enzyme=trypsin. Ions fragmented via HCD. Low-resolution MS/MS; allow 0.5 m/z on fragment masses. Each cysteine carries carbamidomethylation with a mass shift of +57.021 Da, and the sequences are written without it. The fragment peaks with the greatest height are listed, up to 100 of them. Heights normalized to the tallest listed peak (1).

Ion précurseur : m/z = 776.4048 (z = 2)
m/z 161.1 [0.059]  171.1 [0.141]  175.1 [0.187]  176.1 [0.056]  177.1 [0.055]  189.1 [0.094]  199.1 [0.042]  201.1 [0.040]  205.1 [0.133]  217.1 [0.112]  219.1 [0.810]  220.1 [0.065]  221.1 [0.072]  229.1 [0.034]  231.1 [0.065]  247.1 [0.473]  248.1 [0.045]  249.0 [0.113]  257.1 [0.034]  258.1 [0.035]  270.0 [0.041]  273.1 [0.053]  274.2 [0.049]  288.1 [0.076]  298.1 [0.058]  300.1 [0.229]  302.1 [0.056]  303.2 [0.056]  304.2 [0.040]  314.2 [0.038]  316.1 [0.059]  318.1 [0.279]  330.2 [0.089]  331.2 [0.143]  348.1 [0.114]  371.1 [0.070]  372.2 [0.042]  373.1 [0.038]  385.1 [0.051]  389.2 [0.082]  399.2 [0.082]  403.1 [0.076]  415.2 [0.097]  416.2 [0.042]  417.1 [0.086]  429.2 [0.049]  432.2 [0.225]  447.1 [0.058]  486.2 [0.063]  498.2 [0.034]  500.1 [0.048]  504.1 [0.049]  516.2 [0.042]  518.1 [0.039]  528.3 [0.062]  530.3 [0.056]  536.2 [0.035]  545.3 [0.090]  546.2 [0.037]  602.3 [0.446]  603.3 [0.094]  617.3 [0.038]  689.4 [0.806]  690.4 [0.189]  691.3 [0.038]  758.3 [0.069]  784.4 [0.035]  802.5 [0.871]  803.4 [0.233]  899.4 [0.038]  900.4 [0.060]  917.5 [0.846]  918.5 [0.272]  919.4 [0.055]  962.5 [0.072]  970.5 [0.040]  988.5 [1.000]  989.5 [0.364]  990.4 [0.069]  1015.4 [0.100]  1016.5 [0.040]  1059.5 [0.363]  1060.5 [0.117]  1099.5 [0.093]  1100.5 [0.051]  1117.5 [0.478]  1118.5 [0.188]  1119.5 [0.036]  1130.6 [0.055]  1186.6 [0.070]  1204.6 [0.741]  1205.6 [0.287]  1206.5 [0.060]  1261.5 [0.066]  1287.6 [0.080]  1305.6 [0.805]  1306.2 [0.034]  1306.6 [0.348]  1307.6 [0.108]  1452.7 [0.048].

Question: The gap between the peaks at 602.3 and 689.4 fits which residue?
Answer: It works out to 87.1, which fits serine (S) (residue mass 87.0).

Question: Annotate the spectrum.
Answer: 175.1 is y1+ +R, 274.2 is y2+ +V, 331.2 is y3+ +G, 432.2 is y4+ +T, 545.3 is y5+ +I, 602.3 is y6+ +G, 689.4 is y7+ +S, 802.5 is y8+ +L, 917.5 is y9+ +D, 988.5 is y10+ +A, 1117.5 is y11+ +E, 1204.6 is y12+ +S, 1305.6 is y13+ +T, 1452.7 is y14+ +F, 247.1 is b2+ +VF, 348.1 is b3+ +T, 257.1 is y2-NH3+, 314.2 is y3-NH3+, 415.2 is y4-NH3+, 528.3 is y5-NH3+, 784.4 is y8-H2O+, 899.4 is y9-H2O+, 900.4 is y9-NH3+, 970.5 is y10-H2O+, 1099.5 is y11-H2O+, 1186.6 is y12-H2O+, 1287.6 is y13-H2O+, 229.1 is b2-H2O+, 330.2 is b3-H2O+, 417.1 is b4-H2O+, 617.3 is b6-H2O+, 219.1 is a2+, 536.2 is a5+, 603.3 is y6+ M+1, 690.4 is y7+ M+1, 803.4 is y8+ M+1, 918.5 is y9+ M+1, 989.5 is y10+ M+1, 1118.5 is y11+ M+1, 1205.6 is y12+ M+1

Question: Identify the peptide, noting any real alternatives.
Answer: VFTSEADLSGITGVR, confident, 99%

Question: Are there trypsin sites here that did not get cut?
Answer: The peptide contains none.

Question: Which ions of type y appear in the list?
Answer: y1, y2, y3, y4, y5, y6, y7, y8, y9, y10, y11, y12, y13 and y14.

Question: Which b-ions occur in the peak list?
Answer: b2 and b3.